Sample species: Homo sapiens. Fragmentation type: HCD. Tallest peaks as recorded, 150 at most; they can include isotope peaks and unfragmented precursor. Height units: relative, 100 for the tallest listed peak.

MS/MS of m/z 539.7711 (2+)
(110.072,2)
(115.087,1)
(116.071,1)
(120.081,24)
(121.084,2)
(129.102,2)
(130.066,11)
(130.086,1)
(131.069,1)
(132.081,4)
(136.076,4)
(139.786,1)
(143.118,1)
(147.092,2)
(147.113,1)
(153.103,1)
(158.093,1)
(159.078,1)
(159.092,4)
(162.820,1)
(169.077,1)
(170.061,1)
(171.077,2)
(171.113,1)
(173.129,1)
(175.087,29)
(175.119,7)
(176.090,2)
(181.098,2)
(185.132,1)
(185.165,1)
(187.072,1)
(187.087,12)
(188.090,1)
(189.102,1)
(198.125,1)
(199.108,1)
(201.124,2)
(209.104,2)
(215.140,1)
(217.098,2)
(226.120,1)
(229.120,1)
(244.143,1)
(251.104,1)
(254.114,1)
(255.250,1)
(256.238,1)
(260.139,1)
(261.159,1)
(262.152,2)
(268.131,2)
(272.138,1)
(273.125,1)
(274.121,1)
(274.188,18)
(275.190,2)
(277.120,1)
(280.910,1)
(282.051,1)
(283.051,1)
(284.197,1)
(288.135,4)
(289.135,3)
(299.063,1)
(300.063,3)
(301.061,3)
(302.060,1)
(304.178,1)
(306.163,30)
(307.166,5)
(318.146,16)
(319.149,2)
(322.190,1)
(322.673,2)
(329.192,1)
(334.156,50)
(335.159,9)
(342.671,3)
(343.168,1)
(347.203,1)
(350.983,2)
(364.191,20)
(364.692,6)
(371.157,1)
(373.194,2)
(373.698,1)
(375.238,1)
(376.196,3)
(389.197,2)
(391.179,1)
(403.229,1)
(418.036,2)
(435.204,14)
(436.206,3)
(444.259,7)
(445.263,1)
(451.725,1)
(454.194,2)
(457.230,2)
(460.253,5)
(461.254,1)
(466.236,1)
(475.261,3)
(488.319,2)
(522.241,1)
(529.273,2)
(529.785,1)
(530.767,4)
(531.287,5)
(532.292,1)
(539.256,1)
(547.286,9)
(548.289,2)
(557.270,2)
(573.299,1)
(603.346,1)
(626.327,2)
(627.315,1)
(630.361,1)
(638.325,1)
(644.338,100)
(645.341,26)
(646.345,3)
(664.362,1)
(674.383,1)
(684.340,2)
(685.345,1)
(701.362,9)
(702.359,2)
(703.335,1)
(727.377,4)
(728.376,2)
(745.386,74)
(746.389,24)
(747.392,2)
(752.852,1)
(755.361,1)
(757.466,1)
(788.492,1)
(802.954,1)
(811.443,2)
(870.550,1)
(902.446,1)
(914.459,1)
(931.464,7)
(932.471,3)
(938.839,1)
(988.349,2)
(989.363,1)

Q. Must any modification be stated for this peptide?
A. Modifications to report: none.

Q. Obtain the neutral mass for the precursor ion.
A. First m/z − 1.00728, then × 2: 1077.528 Da.

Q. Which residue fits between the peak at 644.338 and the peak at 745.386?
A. Here the gap is 101.048, a match for threonine (T) with its residue mass of 101.048.

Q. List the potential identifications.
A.
- FWTPSGEVR: very strong

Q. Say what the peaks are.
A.
  175.119 y1
  274.188 y2
  403.229 y3
  460.253 y4
  547.286 y5
  644.338 y6
  322.673 y6++
  745.386 y7
  373.194 y7++
  931.464 y8
  466.236 y8++
  334.156 b2
  435.204 b3
  158.093 y1-NH3
  529.273 y5-H2O
  626.327 y6-H2O
  627.315 y6-NH3
  727.377 y7-H2O
  364.191 y7-H2O++
  457.230 y8-H2O++
  306.163 a2
  530.767 prec-H2O++
  159.078 int(GE-CO)
  171.113 int(TP-CO)
  181.098 int(TP-H2O)
  187.072 int(GE)
  199.108 int(TP)
  201.124 int(EV-CO)
  229.120 int(EV)
  260.139 int(WT-CO)
  288.135 int(WT)
  371.157 int(PSGE)
  120.081 imm F
  159.092 imm W
  121.084 imm F M+1
  275.190 y2 M+1
  307.166 a2 M+1
  335.159 b2 M+1
  364.692 y7-H2O++ M+1
  373.698 y7++ M+1
  436.206 b3 M+1
  461.254 y4 M+1
  548.289 y5 M+1
  645.341 y6 M+1
  646.345 y6 M+2
  728.376 y7-H2O M+1
  746.389 y7 M+1
  747.392 y7 M+2
  932.471 y8 M+1

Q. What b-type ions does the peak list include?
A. b2 and b3.

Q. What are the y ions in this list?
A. y1, y2, y3, y4, y5, y6, y7 and y8.

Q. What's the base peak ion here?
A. The ion y6 gives the peak at m/z 644.338; it corresponds to the last 6 residues (PSGEVR), charge 1+.